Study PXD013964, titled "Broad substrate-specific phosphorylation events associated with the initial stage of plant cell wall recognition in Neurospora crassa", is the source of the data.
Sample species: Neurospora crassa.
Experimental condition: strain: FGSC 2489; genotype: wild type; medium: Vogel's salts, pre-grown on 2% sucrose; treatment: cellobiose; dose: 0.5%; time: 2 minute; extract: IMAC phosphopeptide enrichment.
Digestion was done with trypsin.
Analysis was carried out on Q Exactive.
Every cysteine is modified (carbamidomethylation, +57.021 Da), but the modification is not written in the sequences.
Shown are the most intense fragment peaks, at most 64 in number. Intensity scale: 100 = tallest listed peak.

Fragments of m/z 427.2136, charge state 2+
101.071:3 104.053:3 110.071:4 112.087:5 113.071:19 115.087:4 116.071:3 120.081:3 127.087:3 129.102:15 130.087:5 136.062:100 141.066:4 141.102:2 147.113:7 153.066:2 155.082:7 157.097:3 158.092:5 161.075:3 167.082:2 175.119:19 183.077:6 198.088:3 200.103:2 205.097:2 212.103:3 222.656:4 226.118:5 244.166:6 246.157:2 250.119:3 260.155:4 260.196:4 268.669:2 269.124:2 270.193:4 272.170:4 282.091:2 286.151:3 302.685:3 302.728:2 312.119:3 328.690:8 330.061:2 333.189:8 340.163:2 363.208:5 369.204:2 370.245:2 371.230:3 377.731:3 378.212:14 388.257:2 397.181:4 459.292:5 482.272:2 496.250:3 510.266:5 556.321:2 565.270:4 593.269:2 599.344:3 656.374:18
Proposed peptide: VGS[Phospho]AAQLK (99%)
Mods: phosphorylation on S3; Share of listed intensity explained: 23%; Backbone bonds with an ion: 5 of 7; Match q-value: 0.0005; From protein: ATP synthase subunit alpha, mitochondrial (atp-1, P37211); Position in protein: 415-422; Taxon: Neurospora crassa; Measured neutral mass: 852.413 Da; Stretches of unproven order: V1-G2, S3-A4
Ions assigned: 147.113 is y_1, 260.196 is y_2, 388.257 is y_3, 459.292 is y_4, 157.097 is b_2, 130.087 is y_1-NH3, 370.245 is y_3-H2O, 371.230 is y_3-NH3, 599.344 is y_6-H3PO4, 340.163 is y_6-H2O++, 656.374 is y_7-H3PO4, 328.690 is y_7-H3PO4++, 226.118 is b_3-H3PO4, 496.250 is b_6-H3PO4, 129.102 is a_2, 101.071 is Q immonium